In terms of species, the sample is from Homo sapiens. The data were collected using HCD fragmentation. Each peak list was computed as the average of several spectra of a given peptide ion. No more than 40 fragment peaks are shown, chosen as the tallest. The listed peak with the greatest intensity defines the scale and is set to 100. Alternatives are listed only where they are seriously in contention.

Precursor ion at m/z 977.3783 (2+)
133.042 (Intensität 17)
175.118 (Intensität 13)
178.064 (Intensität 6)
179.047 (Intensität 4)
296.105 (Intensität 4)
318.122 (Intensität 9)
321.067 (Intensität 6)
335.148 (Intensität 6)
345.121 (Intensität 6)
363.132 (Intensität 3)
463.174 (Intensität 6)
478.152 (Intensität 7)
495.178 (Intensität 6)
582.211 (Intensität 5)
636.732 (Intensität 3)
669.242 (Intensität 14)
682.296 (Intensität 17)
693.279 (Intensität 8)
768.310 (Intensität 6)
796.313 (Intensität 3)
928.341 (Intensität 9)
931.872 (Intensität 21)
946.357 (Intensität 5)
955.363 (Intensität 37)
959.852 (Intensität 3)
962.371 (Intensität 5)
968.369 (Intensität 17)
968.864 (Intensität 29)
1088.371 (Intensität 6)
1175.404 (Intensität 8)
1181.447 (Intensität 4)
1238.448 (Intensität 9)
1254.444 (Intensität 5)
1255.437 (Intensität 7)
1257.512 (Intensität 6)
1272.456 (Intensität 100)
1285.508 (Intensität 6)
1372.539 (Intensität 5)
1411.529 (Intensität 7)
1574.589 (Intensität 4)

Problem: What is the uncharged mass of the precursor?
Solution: The calculation (m/z − 1.00728) × 2 returns 1952.742 Da.

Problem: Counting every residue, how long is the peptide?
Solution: 15 residues in total.

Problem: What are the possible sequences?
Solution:
1) TTC(cam)YRPSC(cam)C(cam)VSSC(cam)C(cam)R: 0.99

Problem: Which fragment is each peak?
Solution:
  175.12 y(1)
  335.15 y(2)
  495.18 y(3)
  582.21 y(4)
  669.24 y(5)
  768.31 y(6)
  928.34 y(7)
  1088.37 y(8)
  1175.40 y(9)
  1272.46 y(10)
  636.73 y(10)(2+)
  796.31 y(12)(2+)
  363.13 b(3)
  682.30 b(5)
  1285.51 b(10)
  1372.54 b(11)
  318.12 y(2)-17
  478.15 y(3)-17
  1254.44 y(10)-18
  1255.44 y(10)-17
  1411.53 y(11)-17
  1574.59 y(12)-17
  345.12 b(3)-18
  1257.51 a(10)
  968.37 p-18(2+)
  968.86 p-17(2+)
  321.07 int C(cam)C(cam)
  133.04 imm C(cam)

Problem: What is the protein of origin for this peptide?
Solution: Keratin-associated protein 4-7 (KRTAP4-7, Q9BYR0), residues 37 to 51 (not unique: other genes encoding it, 1).

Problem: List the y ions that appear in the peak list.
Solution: y1, y2, y3, y4, y5, y6, y7, y8, y9, y10 and y12.

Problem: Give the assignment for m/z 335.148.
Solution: m/z 335.148 is y(2): the last 2 residues (CR), charge 1+.